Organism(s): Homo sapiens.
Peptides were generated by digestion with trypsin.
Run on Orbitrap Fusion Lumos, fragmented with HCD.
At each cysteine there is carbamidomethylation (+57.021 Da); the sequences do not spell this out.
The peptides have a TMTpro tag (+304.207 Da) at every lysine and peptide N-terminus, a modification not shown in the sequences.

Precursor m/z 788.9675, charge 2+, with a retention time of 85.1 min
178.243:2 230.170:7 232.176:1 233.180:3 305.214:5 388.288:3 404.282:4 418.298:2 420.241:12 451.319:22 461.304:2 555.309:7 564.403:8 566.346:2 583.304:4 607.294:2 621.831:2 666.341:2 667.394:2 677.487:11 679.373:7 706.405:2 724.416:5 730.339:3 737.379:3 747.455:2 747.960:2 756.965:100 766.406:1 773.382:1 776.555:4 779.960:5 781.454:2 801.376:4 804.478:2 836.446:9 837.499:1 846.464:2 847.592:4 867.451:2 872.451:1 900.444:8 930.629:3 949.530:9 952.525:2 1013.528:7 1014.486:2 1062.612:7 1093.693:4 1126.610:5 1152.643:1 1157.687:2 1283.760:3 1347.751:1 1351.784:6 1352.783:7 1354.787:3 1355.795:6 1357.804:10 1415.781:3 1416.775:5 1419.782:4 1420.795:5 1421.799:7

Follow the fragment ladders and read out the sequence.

From precursor m/z 788.9675 and charge 2+, the neutral mass comes to 1575.920 Da.

Take water plus a proton (19.018) as the start and read the y series from the C-terminus:
y1 451.319: +432.301 = K(+304.21)
y2 564.403: +113.084 = L/I
y3 677.487: +113.084 = L/I
y4 776.555: +99.068 = V
y5 847.592: +71.037 = A
y7 1157.687: +310.095 = possibly M(+15.99) + Y (order not shown)
Subtract the last y ion from the whole peptide (MH+): 419.24 = D with the terminal +304.21

b series read N-terminus first; origin at a proton (1.007):
b1 420.241: +419.234 = D with the terminal +304.21
b2 583.304: +163.063 = Y
b3 730.339: +147.035 = M(+15.99)
b4 801.376: +71.037 = A
b5 900.444: +99.068 = V
b6 1013.528: +113.084 = L/I
b7 1126.610: +113.082 = L/I
How far from the last b ion to MH+ minus water? 432.31 = K(+304.21)

Spectrum assigned to DYM(+15.99)AVLIK (calc. 1575.919 Da). The ladders do not distinguish L from I.

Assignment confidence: high
Ion assignments: whole tag at 305.214; b1 at 420.241; y1 at 451.319; a2 at 555.309; y2 at 564.403; b2 at 583.304; b3-CH4SO at 666.341; y3 at 677.487; b3 at 730.339; b4-CH4SO at 737.379; prec-CH4SO²⁺ at 756.965; a4 at 773.382; y4 at 776.555; prec-H2O²⁺ at 779.960; b4 at 801.376; b5-CH4SO at 836.446; y5 at 847.592; a5 at 872.451; b5 at 900.444; y6-CH4SO at 930.629; b6-CH4SO at 949.530; b6 at 1013.528; b7-CH4SO at 1062.612; y7-CH4SO at 1093.693; b7 at 1126.610; y7 at 1157.687